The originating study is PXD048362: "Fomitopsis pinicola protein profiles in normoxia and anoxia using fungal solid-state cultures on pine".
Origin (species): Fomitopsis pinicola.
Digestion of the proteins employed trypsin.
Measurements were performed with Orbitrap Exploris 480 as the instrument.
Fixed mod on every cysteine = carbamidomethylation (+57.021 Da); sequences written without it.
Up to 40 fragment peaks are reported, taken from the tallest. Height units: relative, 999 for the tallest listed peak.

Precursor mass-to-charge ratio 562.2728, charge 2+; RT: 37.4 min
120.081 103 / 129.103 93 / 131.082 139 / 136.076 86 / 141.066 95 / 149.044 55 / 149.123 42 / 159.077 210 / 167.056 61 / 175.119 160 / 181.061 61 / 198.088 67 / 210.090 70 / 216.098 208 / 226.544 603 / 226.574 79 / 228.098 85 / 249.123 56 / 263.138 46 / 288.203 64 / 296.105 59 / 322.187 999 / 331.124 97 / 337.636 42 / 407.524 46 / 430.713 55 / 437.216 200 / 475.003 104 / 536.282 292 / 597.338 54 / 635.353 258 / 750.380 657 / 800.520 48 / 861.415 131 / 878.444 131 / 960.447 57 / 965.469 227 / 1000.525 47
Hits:
* GTSQDVVDFR (near certain, 99%)
Mass error: +0.4 ppm
Matched intensity: 70%
Backbone bonds with an ion: 8 of 9
Protein: MaoC-like domain-containing protein (FOMPIDRAFT_121621, S8ETP5)
Position in protein: 64-73
Observed mass: 1122.531 Da
Fragment annotation:
ion	m/z
y1	175.119
y2	322.187
y3	437.216
y4	536.282
y5	635.353
y6	750.380
y7	878.444
y8	965.469
b2	159.077
y7-17	861.415
y7-18^2	430.713
b2-18	141.066
b3-18	228.098
a2	131.082
internal SQ-18	198.088
internal SQ	216.098
internal SQD	331.124
Imm-F	120.081